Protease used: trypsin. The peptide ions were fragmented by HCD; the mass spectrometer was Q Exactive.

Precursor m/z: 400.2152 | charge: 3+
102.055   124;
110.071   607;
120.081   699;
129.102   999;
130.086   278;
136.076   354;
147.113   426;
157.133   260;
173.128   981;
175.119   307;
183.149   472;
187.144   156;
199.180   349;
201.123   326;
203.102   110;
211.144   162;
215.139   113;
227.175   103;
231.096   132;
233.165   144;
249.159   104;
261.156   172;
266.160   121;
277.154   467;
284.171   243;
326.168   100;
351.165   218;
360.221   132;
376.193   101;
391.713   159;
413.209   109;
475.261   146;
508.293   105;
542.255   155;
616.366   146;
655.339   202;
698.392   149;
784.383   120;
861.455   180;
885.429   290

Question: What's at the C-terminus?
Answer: Lysine [K].

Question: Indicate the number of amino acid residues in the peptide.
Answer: Peptide length = 10 residues.

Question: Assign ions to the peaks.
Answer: 147.113 (y1 +K), 284.171 (y2 +H), 413.209 (y3 +E), 542.255 (y4 +E), 655.339 (y5 +I), 784.383 (y6 +E), 885.429 (y7 +T), 201.123 (b2 +IS), 129.102 (y1-H2O), 130.086 (y1-NH3), 266.160 (y2-H2O), 173.128 (a2), 102.055 (imm. E), 110.071 (imm. H)

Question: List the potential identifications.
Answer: ISLTEIEEHK 0.99

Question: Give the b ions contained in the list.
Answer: b2.

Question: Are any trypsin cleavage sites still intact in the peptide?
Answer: It has none.

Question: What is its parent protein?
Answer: Histone-lysine N-methyltransferase eggless (egg, Q32KD2), residues 214 to 223.